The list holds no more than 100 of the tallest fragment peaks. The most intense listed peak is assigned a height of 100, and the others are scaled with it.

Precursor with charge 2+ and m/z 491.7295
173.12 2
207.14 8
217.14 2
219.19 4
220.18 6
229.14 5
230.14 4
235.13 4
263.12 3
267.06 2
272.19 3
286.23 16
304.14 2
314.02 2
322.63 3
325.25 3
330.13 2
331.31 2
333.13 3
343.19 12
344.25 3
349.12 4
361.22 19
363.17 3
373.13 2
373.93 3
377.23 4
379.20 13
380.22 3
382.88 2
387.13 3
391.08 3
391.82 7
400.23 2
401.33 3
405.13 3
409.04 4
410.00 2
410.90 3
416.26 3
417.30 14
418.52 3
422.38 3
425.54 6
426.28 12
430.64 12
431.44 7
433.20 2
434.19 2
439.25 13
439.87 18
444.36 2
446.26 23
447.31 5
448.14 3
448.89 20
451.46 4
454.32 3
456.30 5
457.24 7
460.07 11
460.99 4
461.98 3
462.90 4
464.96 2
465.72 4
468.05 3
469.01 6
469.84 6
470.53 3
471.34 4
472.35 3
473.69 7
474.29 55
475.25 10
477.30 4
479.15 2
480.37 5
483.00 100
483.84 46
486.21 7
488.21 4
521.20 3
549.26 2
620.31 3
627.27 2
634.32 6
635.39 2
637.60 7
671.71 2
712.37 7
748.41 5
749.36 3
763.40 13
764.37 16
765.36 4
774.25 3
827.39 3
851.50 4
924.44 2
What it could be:
1) SM[Oxidation]KASLENS | 99%
Mods: oxidation on M2 | Molecular formula: C38H67N11O17S | Calculated monoisotopic mass: 981.4437 Da | Precursor error: +0.7 ppm | Cleavages seen: 6 of 8 | Neutral mass: 981.444 Da | Peptide ends: one end was not made by the enzyme | Stretches of unproven order: S1-M2, N8-S9
Peak labels: 220.18 y2, 349.12 y3, 549.26 y5, 620.31 y6, 748.41 y7, 235.13 b2, 363.17 b3, 434.19 b4, 521.20 b5, 634.32 b6, 763.40 b7, 217.14 b2-H2O, 416.26 b4-H2O, 417.30 b4-NH3, 207.14 a2, 439.25 b8²⁺ or y8-H2O²⁺, 483.00 parent-H2O²⁺, 635.39 b6 iso1, 749.36 y7 iso1

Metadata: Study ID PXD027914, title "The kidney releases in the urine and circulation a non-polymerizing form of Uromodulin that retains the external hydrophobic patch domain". The biological source of the sample is Homo sapiens. The sample: method: Orbitrap Fusion Lumos, chymotrypsin digest, CID. Digestion enzyme: chymotrypsin. Method used for fragmentation: CID. Fragments were measured at unit resolution, so match them within 0.5 m/z.